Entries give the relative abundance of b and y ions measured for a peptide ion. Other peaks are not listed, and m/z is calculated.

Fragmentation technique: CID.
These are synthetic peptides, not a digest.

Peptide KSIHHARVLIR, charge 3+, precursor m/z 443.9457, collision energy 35
    [144.6051,1] (y2++)
    [165.1128,1] (b3++)
    [175.1190,11] (y1)
    [201.1472,2] (y3++)
    [216.1343,1] (b2)
    [288.2030,19] (y2)
    [302.1717,2] (b5++)
    [328.7319,3] (y5++)
    [329.2183,3] (b3)
    [364.2505,6] (y6++)
    [401.2871,24] (y3)
    [415.7408,4] (b7++)
    [432.7800,58] (y7++)
    [465.2750,2] (b8++)
    [466.2773,1] (b4)
    [500.3555,4] (y4)
    [501.3094,25] (y8++)
    [521.8171,15] (b9++)
    [557.8514,26] (y9++)
    [601.3674,100] (y10++)
    [603.3362,4] (b5)
    [656.4566,1] (y5)
    [674.3733,1] (b6)
    [830.4744,1] (b7)
    [1001.6116,1] (y8)

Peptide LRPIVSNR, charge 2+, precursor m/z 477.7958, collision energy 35
    [175.1190,6] (y1)
    [238.1348,1] (y4++)
    [270.1924,30] (b2)
    [289.1619,1] (y2)
    [290.2025,1] (b5++)
    [333.7185,1] (b6++)
    [343.2032,8] (y6++)
    [367.2452,1] (b3)
    [376.1939,4] (y3)
    [421.2538,5] (y7++)
    [475.2623,1] (y4)
    [480.3293,1] (b4)
    [579.3977,8] (b5)
    [588.3464,2] (y5)
    [666.4297,4] (b6)
    [685.3992,100] (y6)
    [780.4727,9] (b7)
    [841.5002,1] (y7)

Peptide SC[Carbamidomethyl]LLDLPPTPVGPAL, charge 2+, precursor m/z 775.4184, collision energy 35
    [248.0699,1] (b2)
    [300.1918,1] (y3)
    [357.2133,1] (y4)
    [361.1540,1] (b3)
    [456.2816,1] (y5)
    [474.2381,1] (b4)
    [553.3344,4] (y6)
    [589.2650,4] (b5)
    [654.3821,1] (y7)
    [702.3491,76] (b6)
    [751.4349,1] (y8)
    [799.4019,1] (b7)
    [848.4876,100] (y9)
    [896.4546,1] (b8)
    [961.5717,4] (y10)
    [997.5023,4] (b9)
    [1076.5986,2] (y11)
    [1094.5551,1] (b10)
    [1189.6827,1] (y12)
    [1193.6234,2] (b11)
    [1250.6449,1] (b12)
    [1347.6978,1] (b13)
    [1418.7349,1] (b14)

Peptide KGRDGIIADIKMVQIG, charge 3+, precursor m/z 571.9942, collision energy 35
    [189.1234,7] (y2)
    [229.1295,1] (b4++)
    [317.1819,3] (y3)
    [338.1965,1] (y6++)
    [342.2248,1] (b3)
    [370.7243,8] (b7++)
    [394.7386,1] (y7++)
    [406.2429,6] (b8++)
    [416.2504,1] (y4)
    [457.2518,3] (b4)
    [463.7563,9] (b9++)
    [487.7706,1] (y9++)
    [514.2732,4] (b5)
    [520.2984,26] (b10++)
    [544.3126,22] (y10++)
    [547.2908,100] (y5)
    [584.3458,3] (b11++)
    [627.3573,2] (b6)
    [629.3654,1] (y12++)
    [649.8661,4] (b12++)
    [675.3858,4] (y6)
    [699.4003,18] (b13++)
    [740.4413,2] (b7)
    [763.4296,99] (b14++)
    [764.9294,18] (y14++)
    [788.4698,2] (y7)
    [793.4402,6] (y15++)
    [811.4785,1] (b8)
    [903.4968,4] (y8)
    [926.5054,1] (b9)
    [974.5339,3] (y9)
    [1039.5895,1] (b10)

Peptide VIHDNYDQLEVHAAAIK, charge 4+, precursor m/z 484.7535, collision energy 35
    [130.6021,1] (y2++)
    [147.1128,1] (y1)
    [166.1206,1] (y3++)
    [204.1272,1] (y6+++)
    [213.1598,1] (b2)
    [233.1264,5] (b4++)
    [237.1500,1] (y7+++)
    [237.1577,1] (y5++)
    [260.1969,1] (y2)
    [280.1642,1] (y8+++)
    [290.1479,1] (b5++)
    [305.6872,2] (y6++)
    [317.8589,2] (y9+++)
    [331.2340,1] (y3)
    [350.2187,1] (b3)
    [355.2214,15] (y7++)
    [360.5451,3] (y10+++)
    [371.6796,6] (b6++)
    [398.8874,8] (y11+++)
    [402.2711,2] (y4)
    [419.7427,20] (y8++)
    [429.1931,41] (b7++)
    [453.2419,7] (y12+++)
    [465.2456,5] (b4)
    [473.3082,7] (y5)
    [476.2847,100] (y9++)
    [488.5686,1] (b12+++)
    [491.2562,1] (y13+++)
    [493.2223,2] (b8++)
    [512.2477,1] (b13+++)
    [535.9267,2] (b14+++)
    [540.3140,34] (y10++)
    [549.7643,2] (b9++)
    [575.2848,8] (y15+++)
    [579.2885,6] (b5)
    [597.8275,43] (y11++)
    [610.3671,2] (y6)
    [612.9795,6] (y16+++)
    [614.2856,4] (b10++)
    [679.3591,2] (y12++)
    [709.4355,6] (y7)
    [732.3493,1] (b12++)
    [736.3806,1] (y13++)
    [742.3519,6] (b6)
    [767.8679,1] (b13++)
    [803.3864,1] (b14++)
    [838.4781,2] (y8)
    [838.9050,2] (b15++)
    [857.3788,3] (b7)
    [862.4235,1] (y15++)
    [951.5622,1] (y9)
    [985.4374,2] (b8)
    [1079.6207,1] (y10)
    [1098.5215,1] (b9)

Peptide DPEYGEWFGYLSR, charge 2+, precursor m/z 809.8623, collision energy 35
    [262.1510,6] (y2)
    [342.1296,26] (b3)
    [371.6978,1] (y6++)
    [375.2350,17] (y3)
    [464.7374,1] (y7++)
    [505.1929,19] (b4)
    [529.2587,1] (y8++)
    [538.2984,14] (y4)
    [557.7695,1] (y9++)
    [562.2144,10] (b5)
    [595.3198,60] (y5)
    [639.3011,2] (y10++)
    [691.2570,32] (b6)
    [703.8224,3] (y11++)
    [742.3882,55] (y6)
    [752.3488,9] (y12++)
    [877.3363,30] (b7)
    [928.4676,58] (y7)
    [1024.4047,33] (b8)
    [1057.5101,20] (y8)
    [1081.4261,10] (b9)
    [1114.5316,100] (y9)
    [1244.4895,16] (b10)
    [1277.5950,36] (y10)
    [1357.5735,10] (b11)
    [1406.6376,5] (y11)
    [1444.6056,4] (b12)
    [1503.6903,1] (y12)

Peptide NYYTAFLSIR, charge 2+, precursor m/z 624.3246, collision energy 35
    [175.1190,1] (y1)
    [278.1135,23] (b2)
    [288.2030,24] (y2)
    [318.1974,1] (y5++)
    [375.2350,34] (y3)
    [404.2398,1] (y7++)
    [441.1768,34] (b3)
    [485.7715,3] (y8++)
    [488.3191,17] (y4)
    [542.2245,11] (b4)
    [567.3031,7] (y9++)
    [613.2617,7] (b5)
    [635.3875,31] (y5)
    [706.4246,26] (y6)
    [760.3301,8] (b6)
    [807.4723,60] (y7)
    [873.4141,15] (b7)
    [960.4462,20] (b8)
    [970.5356,100] (y8)
    [1073.5303,14] (b9)
    [1133.5990,1] (y9)

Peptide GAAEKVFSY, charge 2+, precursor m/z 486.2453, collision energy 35
    [182.0812,37] (y1)
    [200.1030,10] (b3)
    [229.1239,1] (b5++)
    [269.1132,59] (y2)
    [322.1761,1] (y5++)
    [329.1456,16] (b4)
    [352.1923,1] (b7++)
    [386.6974,2] (y6++)
    [395.7083,6] (b8++)
    [416.1816,25] (y3)
    [422.2160,100] (y7++)
    [457.2405,9] (b5)
    [515.2500,7] (y4)
    [556.3090,29] (b6)
    [643.3450,30] (y5)
    [703.3774,71] (b7)
    [772.3876,35] (y6)
    [790.4094,59] (b8)
    [843.4247,40] (y7)

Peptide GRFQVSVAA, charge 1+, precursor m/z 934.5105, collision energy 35
    [347.1925,1] (y4)
    [361.1983,9] (b3)
    [446.2609,1] (y5)
    [489.2568,12] (b4)
    [574.3195,2] (y6)
    [588.3253,14] (b5)
    [675.3573,17] (b6)
    [721.3879,2] (y7)
    [774.4257,30] (b7)
    [845.4628,100] (b8)
    [877.4890,4] (y8)